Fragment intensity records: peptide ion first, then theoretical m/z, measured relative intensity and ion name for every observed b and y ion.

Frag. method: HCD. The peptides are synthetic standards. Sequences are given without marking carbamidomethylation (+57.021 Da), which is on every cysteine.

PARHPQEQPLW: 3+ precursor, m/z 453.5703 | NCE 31
169.097:7 b2
205.097:193 y1
280.159:4 b5²⁺
318.181:12 y2
325.198:34 b3
344.188:85 b6²⁺
408.709:162 b7²⁺
462.257:128 b4
472.738:1000 b8²⁺
521.265:157 b9²⁺
559.310:5 b5
577.807:36 b10²⁺
687.369:29 b6
816.411:67 b7
944.470:94 b8

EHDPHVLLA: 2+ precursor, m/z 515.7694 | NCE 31
203.139:446 y2
267.109:218 b2
308.627:506 b5²⁺
316.223:64 y3
358.162:1000 b6²⁺
382.136:323 b3
414.704:533 b7²⁺
471.246:86 b8²⁺
616.247:551 b5
649.403:143 y6
715.316:295 b6
828.400:262 b7

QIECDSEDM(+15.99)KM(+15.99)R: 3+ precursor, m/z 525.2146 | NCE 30
175.119:70 y1
242.150:77 b2
299.146:378 y4²⁺
322.154:45 y2
356.659:52 y5²⁺
450.249:59 y3
464.697:553 y7²⁺
522.210:792 y8²⁺
597.285:55 y4
602.226:841 y9²⁺
666.747:1000 y10²⁺
712.312:74 y5
723.289:64 y11²⁺
928.386:54 y7

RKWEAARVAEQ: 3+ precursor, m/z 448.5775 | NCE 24
147.076:252 y1
236.145:18 b3²⁺
276.119:14 y2
285.203:14 b2
300.666:39 b4²⁺
336.185:36 b5²⁺
337.185:2 y6²⁺
347.156:5 y3
371.703:9 b6²⁺
372.704:5 y7²⁺
437.225:100 y8²⁺
446.225:2 y4
449.754:49 b7²⁺
471.283:10 b3
499.288:39 b8²⁺
530.265:3 y9²⁺
534.807:185 b9²⁺
599.328:1000 b10²⁺
600.325:135 b4
602.326:16 y5
671.362:2 b5
673.363:37 y6
744.400:37 y7
873.442:3 y8